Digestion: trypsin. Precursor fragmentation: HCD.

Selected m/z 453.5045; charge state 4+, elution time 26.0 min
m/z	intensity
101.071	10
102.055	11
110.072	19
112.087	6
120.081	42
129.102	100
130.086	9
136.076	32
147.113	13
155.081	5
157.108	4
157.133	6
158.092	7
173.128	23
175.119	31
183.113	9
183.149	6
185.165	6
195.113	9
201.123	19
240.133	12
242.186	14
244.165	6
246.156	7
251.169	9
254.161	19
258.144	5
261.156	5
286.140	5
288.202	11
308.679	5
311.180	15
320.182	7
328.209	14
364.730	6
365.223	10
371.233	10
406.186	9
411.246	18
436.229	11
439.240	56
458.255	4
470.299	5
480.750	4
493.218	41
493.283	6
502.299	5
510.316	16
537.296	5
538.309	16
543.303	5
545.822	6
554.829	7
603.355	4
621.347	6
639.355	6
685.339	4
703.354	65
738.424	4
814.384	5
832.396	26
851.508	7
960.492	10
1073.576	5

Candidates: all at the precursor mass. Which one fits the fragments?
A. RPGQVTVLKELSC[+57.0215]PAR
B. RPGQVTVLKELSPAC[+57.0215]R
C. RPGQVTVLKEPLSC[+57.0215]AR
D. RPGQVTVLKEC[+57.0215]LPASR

Which one? C, RPGQVTVLKEPLSC[+57.0215]AR.

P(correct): 99%
Annotated peaks: y6 703.35, b4 439.24, y4 493.22, y1 175.12, y7 832.40, int VT-CO 173.13, b2 254.16, int VT 201.12, a4 411.25, a5 510.32, b5 538.31, b3 311.18, int LK 242.19, int KE-H2O 240.13, imm(E) 102.06, imm(Q) 101.07, y8 960.49, y3 406.19, int VT-H2O 183.11, y2 246.16, b6^2 320.18, b8 851.51, y1-NH3 158.09, b10^2 554.83, b6 639.36, b6-H2O 621.35, imm(R-NH3) 112.09, b10-H2O^2 545.82, int VLKE 470.30, y7-H2O 814.38, int KE 258.14, y9^2 537.30, int PG 155.08, y9 1073.58, y1-H2O 157.11, y8^2 480.75, y6-H2O 685.34, b7 738.42, b11^2 603.36, y12^3 458.26